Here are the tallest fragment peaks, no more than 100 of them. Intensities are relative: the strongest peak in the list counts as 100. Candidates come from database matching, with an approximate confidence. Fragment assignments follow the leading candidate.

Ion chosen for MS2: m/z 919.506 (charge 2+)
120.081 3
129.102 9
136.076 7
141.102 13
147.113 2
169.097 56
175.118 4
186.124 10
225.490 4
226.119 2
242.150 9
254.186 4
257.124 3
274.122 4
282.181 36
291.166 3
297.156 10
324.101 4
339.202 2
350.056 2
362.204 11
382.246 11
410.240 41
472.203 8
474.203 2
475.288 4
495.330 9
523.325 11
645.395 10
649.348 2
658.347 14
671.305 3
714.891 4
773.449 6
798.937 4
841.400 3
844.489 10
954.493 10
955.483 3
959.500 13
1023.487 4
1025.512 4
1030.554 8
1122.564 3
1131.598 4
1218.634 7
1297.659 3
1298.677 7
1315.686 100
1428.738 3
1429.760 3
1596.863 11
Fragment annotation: 129.102 [y1-H2O] | 141.102 [int. PA-CO] | 147.113 [y1] | 169.097 [int. PA] | 242.150 [b3] | 257.124 [int. AQG] | 282.181 [int. AIP] | 291.166 [y3] | 339.202 [b4] | 362.204 [y4] | 382.246 [a5] | 410.240 [b5] | 472.203 [int. PSTAD] | 475.288 [y5] | 495.330 [a6] | 523.325 [b6] | 645.395 [y7] | 658.347 [y14²⁺] | 714.891 [y15²⁺] | 773.449 [y8] | 798.937 [y17²⁺] | 844.489 [y9] | 1030.554 [y11] | 1131.598 [y12] | 1218.634 [y13] | 1315.686 [y14] | 1596.863 [y17]
Peptide: GAIPALPSTADAQGLIAGSK (prob. 99%)
Modifications: none
Formula: C80H136N22O27
Theoretical neutral mass: 1836.9945 Da
Cleavages seen: 14 of 19
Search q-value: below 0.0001
Protein: Fructokinase-2 (LOC101261091, A0A3Q7IVX9)
Residues: 304-323
Organism: Solanum lycopersicum
Observed mass: 1836.997 Da
Residues the ladder does not order: G1-I3, A10-D11, G14-L15, G18-S19

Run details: This sample is of Solanum lycopersicum origin. Stamens ground, lysed in SDT buffer, FASP tryptic digestion, nano-UPLC coupled to Q Exactive Plus orbitrap mass spectrometer. Recorded for this sample: strain: Micro-Tom; material: stamens from 10 mm floral buds. The protein sample was treated with trypsin for digestion.